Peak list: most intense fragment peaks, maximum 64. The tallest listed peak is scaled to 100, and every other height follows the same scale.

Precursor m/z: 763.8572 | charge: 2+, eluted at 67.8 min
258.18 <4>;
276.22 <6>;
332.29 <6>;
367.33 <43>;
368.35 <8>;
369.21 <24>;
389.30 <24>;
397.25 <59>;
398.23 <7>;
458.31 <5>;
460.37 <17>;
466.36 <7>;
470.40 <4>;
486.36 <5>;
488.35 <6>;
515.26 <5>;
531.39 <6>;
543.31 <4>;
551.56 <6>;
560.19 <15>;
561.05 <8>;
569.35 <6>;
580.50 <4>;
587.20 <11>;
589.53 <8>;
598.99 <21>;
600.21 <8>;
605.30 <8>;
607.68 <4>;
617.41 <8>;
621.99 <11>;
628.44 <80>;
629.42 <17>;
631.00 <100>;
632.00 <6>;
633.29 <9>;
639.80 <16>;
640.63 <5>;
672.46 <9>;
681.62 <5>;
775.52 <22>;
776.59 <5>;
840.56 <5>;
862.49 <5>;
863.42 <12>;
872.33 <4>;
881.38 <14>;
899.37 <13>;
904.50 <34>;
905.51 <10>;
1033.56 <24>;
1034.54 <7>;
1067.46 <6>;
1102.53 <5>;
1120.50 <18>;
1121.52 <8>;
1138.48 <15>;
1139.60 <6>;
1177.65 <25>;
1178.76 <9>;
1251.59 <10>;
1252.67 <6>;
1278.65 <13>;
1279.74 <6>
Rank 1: FTTGSEEM[Oxidation]PAALEK (99%)
Mods: oxidation on M8
Chemical formula: C65H103N15O25S
Mass error: +1.8 ppm
Intensity explained: 61%
Cleavages seen: 10 of 13
Protein match: JmjC domain-containing protein (B9G79_01190, A0A1Z3N474)
Location: 176-189
Organism: Bdellovibrio bacteriovorus
Precursor neutral mass: 1525.700 Da
What each peak is: {"258.18": "y(2)-H2O", "276.22": "y(2)", "332.29": "b(3)-H2O", "389.30": "y(3)", "460.37": "y(4)", "466.36": "a(5)", "531.39": "y(5)", "589.53": "y(11)^2+", "605.30": "b(6)-H2O", "628.44": "y(6)", "629.42": "y(6) isotope", "631.00": "y(12)-H2O^2+", "639.80": "y(12)^2+", "775.52": "y(7)", "776.59": "y(7) isotope", "881.38": "b(8)-H2O", "899.37": "b(8)", "904.50": "y(8)", "905.51": "y(8) isotope", "1033.56": "y(9)", "1034.54": "y(9) isotope", "1067.46": "b(10)", "1102.53": "y(10)-H2O", "1120.50": "y(10) or b(11)-H2O", "1138.48": "b(11)", "1139.60": "b(11) isotope", "1177.65": "y(11)", "1178.76": "y(11) isotope", "1251.59": "b(12)", "1252.67": "b(12) isotope", "1278.65": "y(12)", "1279.74": "y(12) isotope"}

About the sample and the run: The sample: organism: Bdellovibrio bacteriovorus; material: cells; extract: sucrose gradient top fraction (soluble cytosolic proteins); method: LTQ Orbitrap Velos, CID, 120 min stepped gradient. Digestion: trypsin. MS/MS fragmentation: CID. Low-resolution MS/MS; allow 0.5 m/z on fragment masses.